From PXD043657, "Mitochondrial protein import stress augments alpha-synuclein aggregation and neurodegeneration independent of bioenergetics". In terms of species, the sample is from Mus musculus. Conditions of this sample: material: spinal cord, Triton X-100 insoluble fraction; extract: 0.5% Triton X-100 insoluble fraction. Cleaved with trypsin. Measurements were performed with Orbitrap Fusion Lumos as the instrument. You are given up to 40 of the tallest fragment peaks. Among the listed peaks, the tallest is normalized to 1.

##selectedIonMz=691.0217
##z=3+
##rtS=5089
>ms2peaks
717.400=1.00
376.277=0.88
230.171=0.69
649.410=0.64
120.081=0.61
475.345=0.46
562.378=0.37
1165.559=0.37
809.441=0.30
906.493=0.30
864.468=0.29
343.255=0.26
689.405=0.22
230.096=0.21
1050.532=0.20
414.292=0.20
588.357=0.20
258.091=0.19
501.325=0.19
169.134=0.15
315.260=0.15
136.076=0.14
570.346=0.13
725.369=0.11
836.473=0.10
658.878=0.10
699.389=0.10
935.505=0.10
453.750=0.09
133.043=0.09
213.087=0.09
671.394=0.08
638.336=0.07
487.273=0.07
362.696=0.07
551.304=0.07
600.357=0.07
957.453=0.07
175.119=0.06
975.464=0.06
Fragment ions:
| m/z | ion |
|---|---|
| 376.28 | y1+ |
| 475.35 | y2+ |
| 562.38 | y3+ |
| 649.41 | y4+ |
| 809.44 | y5+ |
| 906.49 | y6+ |
| 453.75 | y6++ |
| 343.26 | b1+ |
| 414.29 | b2+ |
| 501.33 | b3+ |
| 588.36 | b4+ |
| 717.40 | b5+ |
| 864.47 | b6+ |
| 935.51 | b7+ |
| 1050.53 | b8+ |
| 1165.56 | b9+ |
| 570.35 | b4-H2O+ |
| 699.39 | b5-H2O+ |
| 315.26 | a1+ |
| 689.41 | a5+ |
| 836.47 | a6+ |
| 213.09 | DP internal |
| 230.10 | PC[+57.0215]-CO internal |
| 258.09 | PC[+57.0215] internal |
| 120.08 | Imm-F |
| 133.04 | Imm-C(cam) |
| 230.17 | intact tag |
First choice: [+229.1629]-IASSEFADDPC[+57.0215]SSVK[+229.1629]
Chance of being right: 99%
Mods: a TMT 6/10/11-plex tag on the N-terminus, carbamidomethylation on C11 and a TMT 6/10/11-plex tag on K15 | Formula: C83[13C]8H145N19[15N]2O31S | Theoretical neutral mass: 2070.0345 Da | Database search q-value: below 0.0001 | Protein: Catenin alpha-2 (Ctnna2, Q61301) | Protein's organism: Mus musculus